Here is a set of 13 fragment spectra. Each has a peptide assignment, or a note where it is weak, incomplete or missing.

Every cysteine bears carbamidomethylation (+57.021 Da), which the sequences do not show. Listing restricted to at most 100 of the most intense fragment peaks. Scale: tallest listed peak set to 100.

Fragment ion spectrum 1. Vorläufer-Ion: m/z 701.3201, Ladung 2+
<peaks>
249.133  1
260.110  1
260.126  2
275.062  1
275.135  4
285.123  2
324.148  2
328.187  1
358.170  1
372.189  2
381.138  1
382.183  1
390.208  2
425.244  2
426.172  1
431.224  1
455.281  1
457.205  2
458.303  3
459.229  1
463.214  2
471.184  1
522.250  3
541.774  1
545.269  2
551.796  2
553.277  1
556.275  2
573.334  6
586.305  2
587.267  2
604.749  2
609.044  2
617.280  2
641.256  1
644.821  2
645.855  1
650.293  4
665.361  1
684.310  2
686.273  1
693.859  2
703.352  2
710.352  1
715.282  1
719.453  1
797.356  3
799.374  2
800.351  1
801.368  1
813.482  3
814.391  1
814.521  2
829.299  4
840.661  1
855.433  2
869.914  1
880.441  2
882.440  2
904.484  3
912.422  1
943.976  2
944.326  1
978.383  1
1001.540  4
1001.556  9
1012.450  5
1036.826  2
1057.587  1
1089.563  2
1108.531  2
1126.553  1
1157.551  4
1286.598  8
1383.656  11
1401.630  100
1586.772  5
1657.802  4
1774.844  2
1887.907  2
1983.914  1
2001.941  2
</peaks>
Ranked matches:
* DEGNYLDDALVR with a sodium ion in place of a proton (+21.982 Da) (unlocalised) (confidence 0.35)
Neutral mass: 1400.626 Da
Peak identities:
  458.30 y4
  573.33 y5
  710.35 y6
  1157.55 y10
  1286.60 y11
  829.30 b7
  944.33 b8
  541.77 y9-H2O++
  1401.63 prec

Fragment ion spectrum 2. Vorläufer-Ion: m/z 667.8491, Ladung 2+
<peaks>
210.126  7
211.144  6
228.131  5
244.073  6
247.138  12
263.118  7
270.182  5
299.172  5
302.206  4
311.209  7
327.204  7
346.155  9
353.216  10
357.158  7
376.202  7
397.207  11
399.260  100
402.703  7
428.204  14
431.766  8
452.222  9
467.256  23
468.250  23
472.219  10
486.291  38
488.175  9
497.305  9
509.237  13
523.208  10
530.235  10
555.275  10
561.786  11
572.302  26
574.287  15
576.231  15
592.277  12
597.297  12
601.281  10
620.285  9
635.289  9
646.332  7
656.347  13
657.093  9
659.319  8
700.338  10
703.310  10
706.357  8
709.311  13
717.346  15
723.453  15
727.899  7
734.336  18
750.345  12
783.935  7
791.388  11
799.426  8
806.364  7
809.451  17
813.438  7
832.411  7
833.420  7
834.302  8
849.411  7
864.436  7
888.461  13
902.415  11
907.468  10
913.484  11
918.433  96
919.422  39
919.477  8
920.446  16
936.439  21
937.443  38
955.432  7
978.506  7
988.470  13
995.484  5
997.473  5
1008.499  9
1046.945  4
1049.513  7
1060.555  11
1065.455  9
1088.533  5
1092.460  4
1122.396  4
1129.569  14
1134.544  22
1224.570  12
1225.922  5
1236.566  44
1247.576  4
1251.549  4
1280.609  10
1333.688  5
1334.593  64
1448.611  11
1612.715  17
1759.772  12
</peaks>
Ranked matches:
* QVVSASYNSPIGL (confidence 0.99)
PTMs: none
Theoretical neutral mass: 1333.6878 Da
Explained intensity: 34%
Neutral mass: 1333.684 Da
Peak identities:
  302.21 y3
  399.26 y4
  486.29 y5
  1008.50 y10
  228.13 b2
  327.20 b3
  572.30 b6
  849.41 b8
  936.44 b9
  832.41 y8-H2O
  210.13 b2-H2O
  397.21 b4-NH3
  467.26 b5-H2O
  468.25 b5-NH3
  555.28 b6-NH3
  717.35 b7-H2O
  918.43 b9-H2O
  919.42 b9-NH3
  833.42 y8-H2O iso1

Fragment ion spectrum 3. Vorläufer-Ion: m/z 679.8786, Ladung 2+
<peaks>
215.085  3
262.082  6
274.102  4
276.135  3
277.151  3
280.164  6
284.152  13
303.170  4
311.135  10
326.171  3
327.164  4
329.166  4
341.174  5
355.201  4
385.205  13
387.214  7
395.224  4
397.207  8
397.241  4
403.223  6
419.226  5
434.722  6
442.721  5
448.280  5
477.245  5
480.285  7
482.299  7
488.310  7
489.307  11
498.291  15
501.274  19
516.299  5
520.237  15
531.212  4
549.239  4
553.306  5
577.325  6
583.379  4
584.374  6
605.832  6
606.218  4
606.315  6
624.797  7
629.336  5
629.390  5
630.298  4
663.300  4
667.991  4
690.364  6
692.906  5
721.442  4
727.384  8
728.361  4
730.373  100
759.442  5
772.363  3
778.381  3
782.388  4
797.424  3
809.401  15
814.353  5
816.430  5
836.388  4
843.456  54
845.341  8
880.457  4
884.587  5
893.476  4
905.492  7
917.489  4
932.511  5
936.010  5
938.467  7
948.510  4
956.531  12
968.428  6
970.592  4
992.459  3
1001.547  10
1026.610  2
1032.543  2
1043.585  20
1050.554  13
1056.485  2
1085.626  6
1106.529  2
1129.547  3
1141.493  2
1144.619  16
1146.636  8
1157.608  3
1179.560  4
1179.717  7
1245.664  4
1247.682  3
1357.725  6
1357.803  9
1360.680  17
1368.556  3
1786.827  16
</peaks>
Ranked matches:
* ITTSLLPINN[+0.9840]GSK (confidence 0.85)
* ITTSLLPIN[+0.9840]NGSK (confidence 0.10)
PTMs: deamidation on N10
Theoretical neutral mass: 1357.7453 Da
Explained intensity: 35%
Neutral mass: 1357.743 Da
Peak identities, assuming the first:
  520.24 y5
  730.37 y7
  843.46 y8
  956.53 y9
  1043.59 y10
  1144.62 y11
  1245.66 y12
  403.22 b4
  516.30 b5
  629.39 b6
  385.21 b4-H2O
  498.29 b5-H2O
  488.31 a5

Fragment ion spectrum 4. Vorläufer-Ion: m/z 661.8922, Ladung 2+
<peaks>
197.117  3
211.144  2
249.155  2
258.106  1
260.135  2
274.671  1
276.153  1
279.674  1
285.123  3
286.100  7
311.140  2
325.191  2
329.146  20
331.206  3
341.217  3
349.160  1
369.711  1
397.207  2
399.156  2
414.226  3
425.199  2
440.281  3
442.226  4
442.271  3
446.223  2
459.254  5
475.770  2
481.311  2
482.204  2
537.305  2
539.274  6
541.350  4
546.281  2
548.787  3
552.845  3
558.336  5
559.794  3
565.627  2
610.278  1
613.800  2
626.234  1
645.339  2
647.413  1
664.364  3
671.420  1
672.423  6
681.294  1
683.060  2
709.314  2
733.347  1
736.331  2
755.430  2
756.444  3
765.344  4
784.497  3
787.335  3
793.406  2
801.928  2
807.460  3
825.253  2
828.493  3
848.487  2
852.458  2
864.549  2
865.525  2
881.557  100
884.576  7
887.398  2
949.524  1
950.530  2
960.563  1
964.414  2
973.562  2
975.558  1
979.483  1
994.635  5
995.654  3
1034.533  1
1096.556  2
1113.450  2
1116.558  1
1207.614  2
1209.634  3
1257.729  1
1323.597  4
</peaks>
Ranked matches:
* AEQIPLLVQGVR (confidence 0.99)
PTMs: none
Theoretical neutral mass: 1321.7718 Da
Explained intensity: 49%
Neutral mass: 1321.770 Da
Peak identities:
  331.21 y3
  558.34 y5
  671.42 y6
  784.50 y7
  881.56 y8
  994.64 y9
  329.15 b3
  442.23 b4
  539.27 b5
  311.14 b3-H2O
  425.20 b4-NH3
  975.56 b9-NH3
  211.14 IP internal
  258.11 EQ internal
  341.22 LVQ internal

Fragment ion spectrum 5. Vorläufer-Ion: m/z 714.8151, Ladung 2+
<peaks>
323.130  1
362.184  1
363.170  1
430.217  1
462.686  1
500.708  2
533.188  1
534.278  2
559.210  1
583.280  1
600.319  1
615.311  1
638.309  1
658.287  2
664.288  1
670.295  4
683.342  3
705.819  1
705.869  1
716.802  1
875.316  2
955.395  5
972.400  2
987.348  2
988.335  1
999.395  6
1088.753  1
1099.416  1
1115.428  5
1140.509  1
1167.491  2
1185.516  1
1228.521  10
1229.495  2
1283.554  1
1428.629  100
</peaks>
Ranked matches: no peptide assigned
Neutral mass: 1427.616 Da

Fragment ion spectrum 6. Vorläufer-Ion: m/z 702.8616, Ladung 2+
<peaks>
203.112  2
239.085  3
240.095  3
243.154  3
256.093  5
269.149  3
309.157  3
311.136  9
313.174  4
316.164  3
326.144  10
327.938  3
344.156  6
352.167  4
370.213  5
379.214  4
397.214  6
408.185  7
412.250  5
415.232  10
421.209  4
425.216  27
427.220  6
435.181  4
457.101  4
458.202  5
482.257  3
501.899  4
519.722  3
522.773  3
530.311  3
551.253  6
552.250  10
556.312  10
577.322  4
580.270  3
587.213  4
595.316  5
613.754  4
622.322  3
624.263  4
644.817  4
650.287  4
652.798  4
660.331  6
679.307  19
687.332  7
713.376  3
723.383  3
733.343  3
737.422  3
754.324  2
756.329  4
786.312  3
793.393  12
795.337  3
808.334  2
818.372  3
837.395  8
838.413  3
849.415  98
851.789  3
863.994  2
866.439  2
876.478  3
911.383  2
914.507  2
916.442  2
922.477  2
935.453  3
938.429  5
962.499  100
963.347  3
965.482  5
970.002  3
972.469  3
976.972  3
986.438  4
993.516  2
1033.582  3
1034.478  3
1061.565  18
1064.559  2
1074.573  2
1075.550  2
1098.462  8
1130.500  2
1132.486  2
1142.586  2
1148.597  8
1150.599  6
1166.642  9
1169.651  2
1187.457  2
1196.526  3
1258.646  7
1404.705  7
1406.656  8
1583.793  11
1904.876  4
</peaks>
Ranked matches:
* AGQSVIGLQMGTN[+0.9840]K (confidence 0.80)
Neutral mass: 1403.709 Da
Peak identities:
  551.25 y5
  679.31 y6
  849.42 y8
  425.22 y8++
  962.50 y9
  1061.57 y10
  1148.60 y11
  344.16 b4
  556.31 b6
  522.77 y10-NH3++
  1258.65 y12-H2O
  240.10 b3-NH3
  326.14 b4-H2O
  595.32 b7-H2O
  316.16 a4

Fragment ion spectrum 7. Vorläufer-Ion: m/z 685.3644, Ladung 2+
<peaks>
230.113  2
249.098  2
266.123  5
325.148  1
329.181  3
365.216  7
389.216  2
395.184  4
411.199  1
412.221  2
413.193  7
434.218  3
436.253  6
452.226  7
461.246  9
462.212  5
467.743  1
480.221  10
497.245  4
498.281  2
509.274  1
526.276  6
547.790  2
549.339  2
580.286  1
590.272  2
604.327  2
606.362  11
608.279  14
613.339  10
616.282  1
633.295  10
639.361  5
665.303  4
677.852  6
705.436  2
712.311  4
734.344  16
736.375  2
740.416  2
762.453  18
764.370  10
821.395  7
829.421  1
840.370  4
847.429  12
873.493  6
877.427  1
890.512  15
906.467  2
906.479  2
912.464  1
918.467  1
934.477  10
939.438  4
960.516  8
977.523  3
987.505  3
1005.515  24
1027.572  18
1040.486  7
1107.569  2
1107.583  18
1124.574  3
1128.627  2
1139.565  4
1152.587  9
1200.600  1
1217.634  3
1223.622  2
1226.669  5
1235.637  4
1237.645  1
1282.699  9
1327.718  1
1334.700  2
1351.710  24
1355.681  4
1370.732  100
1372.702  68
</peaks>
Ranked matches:
* SGPTHQGVGLAFAK (confidence 0.99)
PTMs: none
Theoretical neutral mass: 1368.7150 Da
Explained intensity: 38%
Neutral mass: 1368.714 Da
Peak identities:
  365.22 y3
  436.25 y4
  549.34 y5
  606.36 y6
  705.44 y7
  762.45 y8
  890.51 y9
  1027.57 y10
  1128.63 y11
  613.34 y12++
  1282.70 y13
  480.22 b5
  608.28 b6
  665.30 b7
  764.37 b8
  821.40 b9
  411.20 b9++
  934.48 b10
  467.74 b10++
  1005.52 b11
  1152.59 b12
  1223.62 b13
  873.49 y9-NH3
  604.33 y12-H2O++
  325.15 b4-H2O
  462.21 b5-H2O
  590.27 b6-H2O
  987.51 b11-H2O
  452.23 a5
  580.29 a6
  736.38 a8
  906.48 a10
  977.52 a11
  389.22 GLAF internal

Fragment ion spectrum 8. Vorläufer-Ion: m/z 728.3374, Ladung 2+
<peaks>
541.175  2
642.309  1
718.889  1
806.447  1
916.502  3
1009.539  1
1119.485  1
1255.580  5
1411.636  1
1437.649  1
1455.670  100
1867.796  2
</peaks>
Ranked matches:
* AEMADQAAAWLTR and a sodium ion in place of a proton (+21.982 Da), position not fixed by the fragments (confidence 0.40)
Neutral mass: 1454.660 Da
Peak identities:
  916.50 y8
  1255.58 y11
  1455.67 prec

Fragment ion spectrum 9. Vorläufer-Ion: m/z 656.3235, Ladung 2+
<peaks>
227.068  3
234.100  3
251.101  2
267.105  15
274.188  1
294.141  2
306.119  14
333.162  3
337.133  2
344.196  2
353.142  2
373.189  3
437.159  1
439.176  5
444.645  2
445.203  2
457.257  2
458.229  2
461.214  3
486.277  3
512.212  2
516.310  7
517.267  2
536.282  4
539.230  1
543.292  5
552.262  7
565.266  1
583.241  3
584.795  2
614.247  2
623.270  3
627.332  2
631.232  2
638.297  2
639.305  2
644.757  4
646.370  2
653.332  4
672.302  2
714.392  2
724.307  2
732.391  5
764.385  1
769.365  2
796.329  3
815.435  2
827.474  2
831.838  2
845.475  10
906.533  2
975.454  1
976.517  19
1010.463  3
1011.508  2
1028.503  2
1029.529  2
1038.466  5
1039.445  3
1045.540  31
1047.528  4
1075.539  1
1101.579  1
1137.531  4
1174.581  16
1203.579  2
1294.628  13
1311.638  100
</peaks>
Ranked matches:
* HES[-18.0106]MISELEVR (confidence 0.90)
PTMs: dehydration on S3
Theoretical neutral mass: 1310.6289 Da
Explained intensity: 56%
Neutral mass: 1310.632 Da
Peak identities:
  274.19 y2
  516.31 y4
  732.39 y6
  845.48 y7
  976.52 y8
  1045.54 y9
  1174.58 y10
  796.33 b7
  1038.47 b9
  1137.53 b10
  827.47 y7-H2O
  1028.50 y9-NH3
  1010.46 a9
  1311.64 prec

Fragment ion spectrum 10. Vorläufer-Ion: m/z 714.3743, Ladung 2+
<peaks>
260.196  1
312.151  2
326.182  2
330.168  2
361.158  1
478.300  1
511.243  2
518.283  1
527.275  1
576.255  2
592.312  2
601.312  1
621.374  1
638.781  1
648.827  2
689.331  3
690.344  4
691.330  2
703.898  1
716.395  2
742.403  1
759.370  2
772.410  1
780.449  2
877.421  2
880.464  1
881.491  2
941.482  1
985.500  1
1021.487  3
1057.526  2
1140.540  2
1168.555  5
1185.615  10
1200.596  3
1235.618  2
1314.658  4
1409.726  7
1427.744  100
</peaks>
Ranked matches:
* IESLNEEIAFLK and a sodium ion in place of a proton (+21.982 Da), position not fixed by the fragments (confidence 0.90)
Neutral mass: 1426.734 Da
Peak identities:
  260.20 y2
  478.30 y4
  742.40 y6
  985.50 y8
  1185.62 y10
  1314.66 y11
  330.17 b3
  1021.49 b9
  1168.56 b10
  648.83 y11-H2O++
  312.15 b3-H2O
  1427.74 prec

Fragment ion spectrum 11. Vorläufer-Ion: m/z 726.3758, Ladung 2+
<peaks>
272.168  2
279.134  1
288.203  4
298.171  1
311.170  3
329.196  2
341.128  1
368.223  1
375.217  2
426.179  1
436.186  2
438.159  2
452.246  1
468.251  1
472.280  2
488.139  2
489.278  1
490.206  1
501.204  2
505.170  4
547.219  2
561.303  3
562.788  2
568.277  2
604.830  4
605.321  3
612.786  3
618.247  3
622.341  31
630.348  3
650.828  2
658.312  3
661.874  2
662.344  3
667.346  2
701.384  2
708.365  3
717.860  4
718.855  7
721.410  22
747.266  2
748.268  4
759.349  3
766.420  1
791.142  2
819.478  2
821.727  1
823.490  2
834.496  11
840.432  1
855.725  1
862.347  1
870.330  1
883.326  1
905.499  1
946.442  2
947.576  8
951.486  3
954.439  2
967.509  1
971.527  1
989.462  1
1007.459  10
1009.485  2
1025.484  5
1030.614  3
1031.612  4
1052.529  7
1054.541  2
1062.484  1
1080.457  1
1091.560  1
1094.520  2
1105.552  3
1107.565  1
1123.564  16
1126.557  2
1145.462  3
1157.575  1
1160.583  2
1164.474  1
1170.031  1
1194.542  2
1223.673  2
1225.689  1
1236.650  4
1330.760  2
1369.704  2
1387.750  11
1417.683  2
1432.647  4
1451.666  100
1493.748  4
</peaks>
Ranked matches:
* AGN[+0.9840]NM[+15.9949]LLVGVHGPR (confidence 0.90)
* AGNN[+0.9840]M[+15.9949]LLVGVHGPR (confidence 0.05)
PTMs: deamidation on N3 and oxidation on M5
Theoretical neutral mass: 1450.7351 Da
Explained intensity: 32%
Neutral mass: 1450.737 Da
Peak identities, assuming the first:
  272.17 y2
  329.20 y3
  622.34 y6
  721.41 y7
  834.50 y8
  947.58 y9
  604.83 y11++
  662.34 y12++
  505.17 b5
  618.25 b6
  1123.56 b11
  605.32 y6-NH3
  1030.61 y10-CH4SO
  630.35 y12-CH4SO++
  488.14 b5-NH3
  1105.55 b11-H2O
  717.86 prec-NH3++
  1031.61 y10-CH4SO iso1

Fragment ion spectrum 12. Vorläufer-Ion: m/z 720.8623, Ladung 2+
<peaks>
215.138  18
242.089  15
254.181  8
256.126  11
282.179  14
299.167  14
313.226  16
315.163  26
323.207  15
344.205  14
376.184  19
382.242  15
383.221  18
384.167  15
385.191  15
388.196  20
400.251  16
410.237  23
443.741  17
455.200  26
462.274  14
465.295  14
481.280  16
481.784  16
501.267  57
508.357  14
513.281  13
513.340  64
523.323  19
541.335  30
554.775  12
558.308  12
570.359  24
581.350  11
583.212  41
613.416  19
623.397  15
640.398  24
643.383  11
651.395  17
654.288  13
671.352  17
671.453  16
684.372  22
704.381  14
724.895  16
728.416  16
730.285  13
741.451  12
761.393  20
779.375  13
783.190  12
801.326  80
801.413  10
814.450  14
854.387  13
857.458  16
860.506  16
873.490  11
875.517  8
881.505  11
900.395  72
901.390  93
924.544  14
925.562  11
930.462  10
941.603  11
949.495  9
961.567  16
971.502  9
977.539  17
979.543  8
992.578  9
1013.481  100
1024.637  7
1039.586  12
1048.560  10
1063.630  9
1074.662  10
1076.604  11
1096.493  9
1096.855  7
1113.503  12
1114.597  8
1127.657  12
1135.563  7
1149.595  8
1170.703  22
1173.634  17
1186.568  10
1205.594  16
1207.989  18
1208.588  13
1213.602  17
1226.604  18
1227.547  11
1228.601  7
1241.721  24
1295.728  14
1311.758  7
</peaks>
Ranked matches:
* LGGSLIVAFEGCPV with a sodium ion in place of a proton (+21.982 Da) (unlocalised) (confidence 0.90)
Neutral mass: 1439.710 Da
Peak identities:
  215.14 y2
  583.21 y5
  730.29 y6
  801.33 y7
  900.40 y8
  1013.48 y9
  1213.60 y11
  315.16 b4
  541.34 b6
  640.40 b7
  1226.60 b12
  410.24 b5-H2O
  523.32 b6-H2O
  1048.56 b11-H2O
  1208.59 b12-H2O
  513.34 a6

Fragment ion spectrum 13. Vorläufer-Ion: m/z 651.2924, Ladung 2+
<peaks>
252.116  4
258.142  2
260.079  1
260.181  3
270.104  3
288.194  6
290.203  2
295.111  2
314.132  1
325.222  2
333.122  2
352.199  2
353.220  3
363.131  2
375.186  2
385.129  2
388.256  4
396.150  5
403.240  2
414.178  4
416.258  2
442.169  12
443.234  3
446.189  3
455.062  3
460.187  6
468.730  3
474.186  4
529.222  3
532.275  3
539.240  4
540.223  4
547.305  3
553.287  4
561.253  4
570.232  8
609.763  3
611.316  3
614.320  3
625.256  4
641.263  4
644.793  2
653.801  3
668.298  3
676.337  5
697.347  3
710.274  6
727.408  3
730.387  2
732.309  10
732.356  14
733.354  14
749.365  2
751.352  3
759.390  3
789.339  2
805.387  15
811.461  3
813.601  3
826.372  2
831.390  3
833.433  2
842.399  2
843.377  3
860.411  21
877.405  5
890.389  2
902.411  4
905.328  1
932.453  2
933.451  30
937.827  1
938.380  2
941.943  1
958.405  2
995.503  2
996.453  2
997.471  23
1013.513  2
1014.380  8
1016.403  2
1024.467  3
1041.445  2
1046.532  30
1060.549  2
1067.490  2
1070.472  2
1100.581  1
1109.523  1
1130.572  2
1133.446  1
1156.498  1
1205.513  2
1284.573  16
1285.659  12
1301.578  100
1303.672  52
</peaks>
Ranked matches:
* [+26.0157]-YDHQAEEDLR (confidence 0.70)
Neutral mass: 1300.570 Da
Peak identities:
  532.28 y4
  732.36 y6
  860.41 y7
  997.47 y8
  442.17 b3
  570.23 b4
  641.26 b5
  1014.38 b8
  842.40 y7-H2O
  843.38 y7-NH3
  414.18 a3
  1301.58 prec

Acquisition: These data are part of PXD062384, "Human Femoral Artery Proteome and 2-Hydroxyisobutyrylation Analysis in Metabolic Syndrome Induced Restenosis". Source organism: Homo sapiens. The study examines how metabolic syndrome relates to restenosis after stenting in peripheral arterial disease, profiling the proteome and lysine 2-hydroxyisobutyrylation (Khib) in human femoral artery tissue. Whole-proteome and Khib-modified peptide analyses were performed on restenotic vessels from patients with and without metabolic syndrome. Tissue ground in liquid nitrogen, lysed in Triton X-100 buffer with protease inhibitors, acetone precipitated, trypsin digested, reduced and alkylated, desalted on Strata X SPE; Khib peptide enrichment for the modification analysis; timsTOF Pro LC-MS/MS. Digestion: trypsin. Instrument = timsTOF Pro. Note that fragments of known charge are reported as if singly charged.